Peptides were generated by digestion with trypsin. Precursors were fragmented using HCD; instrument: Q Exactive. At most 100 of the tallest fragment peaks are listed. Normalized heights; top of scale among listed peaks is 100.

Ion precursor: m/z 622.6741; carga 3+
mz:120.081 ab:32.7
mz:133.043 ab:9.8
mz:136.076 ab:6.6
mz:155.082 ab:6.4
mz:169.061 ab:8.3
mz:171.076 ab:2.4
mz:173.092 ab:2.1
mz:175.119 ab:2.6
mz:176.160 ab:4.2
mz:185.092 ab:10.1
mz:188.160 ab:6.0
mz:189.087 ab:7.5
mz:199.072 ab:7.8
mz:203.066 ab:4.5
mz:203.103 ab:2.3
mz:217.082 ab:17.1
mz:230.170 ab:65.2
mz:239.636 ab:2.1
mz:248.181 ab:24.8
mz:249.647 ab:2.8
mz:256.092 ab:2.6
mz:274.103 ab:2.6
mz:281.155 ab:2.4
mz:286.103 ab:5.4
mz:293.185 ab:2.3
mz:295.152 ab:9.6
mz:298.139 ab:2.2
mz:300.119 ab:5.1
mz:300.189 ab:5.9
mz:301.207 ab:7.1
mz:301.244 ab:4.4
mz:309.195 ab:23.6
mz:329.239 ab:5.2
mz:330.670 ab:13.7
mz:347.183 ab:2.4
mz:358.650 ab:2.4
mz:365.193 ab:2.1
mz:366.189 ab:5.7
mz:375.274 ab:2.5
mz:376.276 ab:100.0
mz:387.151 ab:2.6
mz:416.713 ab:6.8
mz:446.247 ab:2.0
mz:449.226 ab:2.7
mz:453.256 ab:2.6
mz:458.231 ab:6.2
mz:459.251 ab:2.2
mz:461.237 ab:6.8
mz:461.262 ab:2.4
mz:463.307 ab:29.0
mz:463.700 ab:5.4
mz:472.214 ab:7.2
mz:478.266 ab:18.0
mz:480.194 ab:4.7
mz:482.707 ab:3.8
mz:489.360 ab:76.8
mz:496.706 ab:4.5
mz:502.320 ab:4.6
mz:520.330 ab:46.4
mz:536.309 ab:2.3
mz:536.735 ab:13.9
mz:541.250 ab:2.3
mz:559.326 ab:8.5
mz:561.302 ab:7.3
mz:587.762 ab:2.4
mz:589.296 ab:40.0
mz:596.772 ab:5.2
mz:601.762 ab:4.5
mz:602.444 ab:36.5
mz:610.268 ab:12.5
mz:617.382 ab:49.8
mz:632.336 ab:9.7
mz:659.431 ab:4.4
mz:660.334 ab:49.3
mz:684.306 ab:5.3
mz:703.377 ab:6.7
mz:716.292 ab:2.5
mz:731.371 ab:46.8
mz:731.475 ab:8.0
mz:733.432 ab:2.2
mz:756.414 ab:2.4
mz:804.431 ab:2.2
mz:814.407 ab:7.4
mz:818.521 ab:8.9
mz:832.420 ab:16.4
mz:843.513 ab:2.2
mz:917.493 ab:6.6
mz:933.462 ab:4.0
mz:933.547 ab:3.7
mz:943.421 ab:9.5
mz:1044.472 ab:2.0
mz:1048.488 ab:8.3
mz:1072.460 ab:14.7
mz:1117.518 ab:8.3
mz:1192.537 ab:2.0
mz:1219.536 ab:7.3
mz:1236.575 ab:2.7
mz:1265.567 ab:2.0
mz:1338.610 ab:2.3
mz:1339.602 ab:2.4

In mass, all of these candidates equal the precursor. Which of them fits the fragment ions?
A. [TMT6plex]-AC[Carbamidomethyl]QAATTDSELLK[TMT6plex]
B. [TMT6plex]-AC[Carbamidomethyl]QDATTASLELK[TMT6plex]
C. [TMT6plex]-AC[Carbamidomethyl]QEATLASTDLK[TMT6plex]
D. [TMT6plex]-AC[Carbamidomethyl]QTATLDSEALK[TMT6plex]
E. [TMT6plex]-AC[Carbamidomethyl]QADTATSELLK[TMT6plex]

Candidate A, [TMT6plex]-AC[Carbamidomethyl]QAATTDSELLK[TMT6plex]. Matches among the b and y ions: 13 for A, 9 for B, 6 for C, 7 for D and 11 for E.

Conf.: firm
Peaks accounted for: C(cam) immonium at 133.043, internal AT-18 at 155.082, internal AT at 173.092, internal TT-18 at 185.092, internal TD-28 at 189.087, internal TD-18 at 199.072, internal DS at 203.066, internal TT at 203.103, internal TD at 217.082, intact tag at 230.170, b1 at 301.207, y1 at 376.276, b2 at 461.237, y2 at 489.360, y8-18(2+) at 559.326, a3 at 561.302, b3 at 589.296, y3 at 602.444, a4 at 632.336, b4 at 660.334, a5 at 703.377, b5 at 731.371, b6-18 at 814.407, y5 at 818.521, b6 at 832.420, b7 at 933.462, y6 at 933.547, b8 at 1048.488, b9-18 at 1117.518